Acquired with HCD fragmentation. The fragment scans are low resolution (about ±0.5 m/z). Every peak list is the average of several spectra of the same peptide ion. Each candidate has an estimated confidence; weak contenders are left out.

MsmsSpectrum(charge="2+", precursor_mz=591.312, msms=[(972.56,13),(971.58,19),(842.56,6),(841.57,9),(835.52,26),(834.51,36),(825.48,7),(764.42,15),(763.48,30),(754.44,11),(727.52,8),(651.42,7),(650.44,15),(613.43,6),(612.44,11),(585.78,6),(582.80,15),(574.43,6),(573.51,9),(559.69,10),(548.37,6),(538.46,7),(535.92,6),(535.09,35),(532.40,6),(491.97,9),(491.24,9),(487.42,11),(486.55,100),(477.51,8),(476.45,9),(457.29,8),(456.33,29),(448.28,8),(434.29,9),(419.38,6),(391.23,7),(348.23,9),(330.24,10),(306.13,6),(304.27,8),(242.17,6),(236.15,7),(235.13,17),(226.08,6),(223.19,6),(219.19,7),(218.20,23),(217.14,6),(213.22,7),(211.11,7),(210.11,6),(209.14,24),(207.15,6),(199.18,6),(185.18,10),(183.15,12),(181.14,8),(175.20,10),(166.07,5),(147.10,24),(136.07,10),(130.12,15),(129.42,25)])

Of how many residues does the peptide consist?
It has 11 residues.

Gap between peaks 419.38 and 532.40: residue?
A residue mass of 113.08, that of leucine or isoleucine (L/I), matches the observed gap of 113.02.

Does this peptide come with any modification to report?
None to report.

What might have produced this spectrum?
- LPHALSESEAK | 99%

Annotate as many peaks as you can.
130.12 = y1-NH3 | 147.10 = y1 | 183.15 = a2 | 211.11 = b2 | 218.20 = y2 | 330.24 = b3-H2O or y3-NH3 | 348.23 = b3 | 391.23 = a4 | 419.38 = b4 | 434.29 = y4 | 486.55 = y9++ | 532.40 = b5 | 535.09 = y10++ | 650.44 = y6 | 651.42 = y6 isotope | 763.48 = y7 | 764.42 = y7 isotope | 834.51 = y8 | 835.52 = b8 | 971.58 = y9 | 972.56 = y9 isotope